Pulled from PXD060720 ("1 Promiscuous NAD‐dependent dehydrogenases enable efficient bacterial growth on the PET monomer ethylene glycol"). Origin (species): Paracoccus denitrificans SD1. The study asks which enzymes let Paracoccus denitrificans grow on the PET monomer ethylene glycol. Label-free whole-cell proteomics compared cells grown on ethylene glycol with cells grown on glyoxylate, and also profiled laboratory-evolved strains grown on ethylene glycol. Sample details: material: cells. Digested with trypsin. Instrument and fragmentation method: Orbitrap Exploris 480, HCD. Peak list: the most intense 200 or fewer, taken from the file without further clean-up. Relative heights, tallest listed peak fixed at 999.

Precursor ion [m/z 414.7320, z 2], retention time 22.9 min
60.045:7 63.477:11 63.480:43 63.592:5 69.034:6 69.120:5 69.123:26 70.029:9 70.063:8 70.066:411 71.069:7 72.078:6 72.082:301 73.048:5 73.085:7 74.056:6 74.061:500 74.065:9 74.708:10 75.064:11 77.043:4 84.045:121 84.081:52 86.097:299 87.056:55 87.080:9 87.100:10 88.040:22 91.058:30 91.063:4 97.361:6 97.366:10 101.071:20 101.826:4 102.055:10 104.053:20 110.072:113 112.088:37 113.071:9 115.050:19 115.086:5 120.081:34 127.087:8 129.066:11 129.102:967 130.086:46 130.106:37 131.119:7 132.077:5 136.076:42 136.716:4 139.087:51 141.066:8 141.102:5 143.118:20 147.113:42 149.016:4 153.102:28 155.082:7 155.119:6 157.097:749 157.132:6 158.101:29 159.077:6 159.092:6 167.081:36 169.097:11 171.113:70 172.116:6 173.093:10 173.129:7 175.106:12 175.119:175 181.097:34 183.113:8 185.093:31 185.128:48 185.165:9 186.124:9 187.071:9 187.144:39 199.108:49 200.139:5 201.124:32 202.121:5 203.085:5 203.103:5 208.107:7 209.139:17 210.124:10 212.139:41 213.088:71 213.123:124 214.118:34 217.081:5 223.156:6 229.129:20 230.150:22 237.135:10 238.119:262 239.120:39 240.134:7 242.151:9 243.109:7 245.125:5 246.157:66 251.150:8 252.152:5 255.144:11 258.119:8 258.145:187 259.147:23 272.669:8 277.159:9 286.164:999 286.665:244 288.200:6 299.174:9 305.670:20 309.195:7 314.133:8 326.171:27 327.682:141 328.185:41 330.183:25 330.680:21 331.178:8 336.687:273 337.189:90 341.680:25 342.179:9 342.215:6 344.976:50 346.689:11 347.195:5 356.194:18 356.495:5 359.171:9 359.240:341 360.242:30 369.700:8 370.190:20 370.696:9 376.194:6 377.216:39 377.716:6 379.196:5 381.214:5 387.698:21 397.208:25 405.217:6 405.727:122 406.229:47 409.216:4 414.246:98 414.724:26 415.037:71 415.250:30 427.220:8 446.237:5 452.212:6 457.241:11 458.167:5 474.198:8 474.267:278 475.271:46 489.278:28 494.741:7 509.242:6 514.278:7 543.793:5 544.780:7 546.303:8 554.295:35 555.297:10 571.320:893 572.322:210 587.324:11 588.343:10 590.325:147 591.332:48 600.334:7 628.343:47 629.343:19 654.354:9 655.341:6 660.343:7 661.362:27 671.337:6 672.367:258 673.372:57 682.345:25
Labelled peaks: 70.07 imm P, 71.07 imm P isotope, 72.08 imm V, 73.09 imm V isotope, 74.06 imm T, 75.06 imm T isotope, 86.10 imm L/I, 87.10 imm L/I isotope, 88.04 imm D, 112.09 imm R-NH3, 129.10 a2, 130.11 a2 isotope, 139.09 b2-H2O, 157.10 b2, 157.13 internal IA-CO, 158.10 b2 isotope, 171.11 internal TP-CO, 172.12 internal TP-CO isotope, 173.13 internal VT-CO, 175.12 y1, 181.10 internal TP-H2O, 183.11 internal VT-H2O, 185.09 internal PD-CO, 185.13 internal IA, 199.11 internal TP, 201.12 internal VT, 213.09 internal PD, 229.13 y2-NH3, 230.15 a3, 240.13 b3-H2O, 246.16 y2, 258.15 b3, 259.15 b3 isotope, 277.16 y5-H2O++, 286.16 y5++, 286.67 y5++ isotope, 314.13 internal TPD, 326.17 internal PDI, 327.68 y6-H2O++, 328.19 y6-H2O++ isotope, 336.69 y6++, 337.19 y6++ isotope, 342.22 y3-NH3, 359.24 y3, 360.24 y3 isotope, 377.22 y7-H2O++, 377.72 y7-H2O++ isotope, 397.21 internal PDIA, 405.73 parent-H2O++, 406.23 parent-H2O++ isotope, 427.22 internal TPDI, 452.21 b5-H2O, 457.24 y4-NH3, 474.27 y4, 475.27 y4 isotope, 554.30 y5-NH3, 555.30 y5-NH3 isotope, 571.32 y5, 572.32 y5 isotope, 655.34 y6-NH3, 672.37 y6, 673.37 y6 isotope
Possible identities:
1) GVTPDIAR	0.70
2) GVTPDLAR	0.30
Leucine and isoleucine cannot be told apart here.